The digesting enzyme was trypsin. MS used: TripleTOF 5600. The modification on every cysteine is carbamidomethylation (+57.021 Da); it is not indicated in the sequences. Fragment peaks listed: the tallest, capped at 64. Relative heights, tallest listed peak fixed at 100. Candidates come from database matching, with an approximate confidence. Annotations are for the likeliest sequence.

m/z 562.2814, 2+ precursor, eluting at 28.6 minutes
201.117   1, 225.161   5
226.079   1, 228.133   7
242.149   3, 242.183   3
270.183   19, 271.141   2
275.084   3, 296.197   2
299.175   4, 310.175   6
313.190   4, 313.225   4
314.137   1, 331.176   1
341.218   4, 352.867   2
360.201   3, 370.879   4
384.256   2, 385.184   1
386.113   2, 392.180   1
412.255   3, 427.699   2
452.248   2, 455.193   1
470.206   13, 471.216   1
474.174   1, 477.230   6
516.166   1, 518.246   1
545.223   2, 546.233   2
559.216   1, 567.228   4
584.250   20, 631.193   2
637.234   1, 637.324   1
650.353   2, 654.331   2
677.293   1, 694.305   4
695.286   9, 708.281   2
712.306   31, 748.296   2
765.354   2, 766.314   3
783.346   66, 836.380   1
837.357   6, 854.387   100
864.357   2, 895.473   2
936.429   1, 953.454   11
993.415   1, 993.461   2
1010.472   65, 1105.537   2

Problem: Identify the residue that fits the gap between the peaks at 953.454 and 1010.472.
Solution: Observed difference: 57.018. Matching residue: glycine (G). Residue mass: 57.021.

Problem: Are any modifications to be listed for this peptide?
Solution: No modifications to list.

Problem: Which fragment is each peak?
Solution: y2 +YK 310.175, y3 +C 470.206, y4 +N 584.250, y5 +Q 712.306, y6 +A 783.346, y6++ 392.180, y7 +A 854.387, y7++ 427.699, y8 +V 953.454, y8++ 477.230, y9 +G 1010.472, b3 +IGV 270.183, b4 +A 341.218, b5 +A 412.255, y4-NH3 567.228, y5-NH3 695.286, y6-NH3 766.314, y7-NH3 837.357, y8-NH3 936.429, y9-NH3 993.461, b7-NH3 637.324, a3 242.183, a4 313.225, GVA internal 228.133, VAA internal 242.149, AAQ internal 271.141, AAQN internal 385.184, AQNC internal 474.174

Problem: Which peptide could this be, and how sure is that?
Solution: IGVAAQNCYK
Probability correct: 0.99
Alternative assignments: none found

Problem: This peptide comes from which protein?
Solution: Triosephosphate isomerase (LOC110496202, A0A8K9XS14), residues 102 to 111 (not unique: other genes encoding it, 6).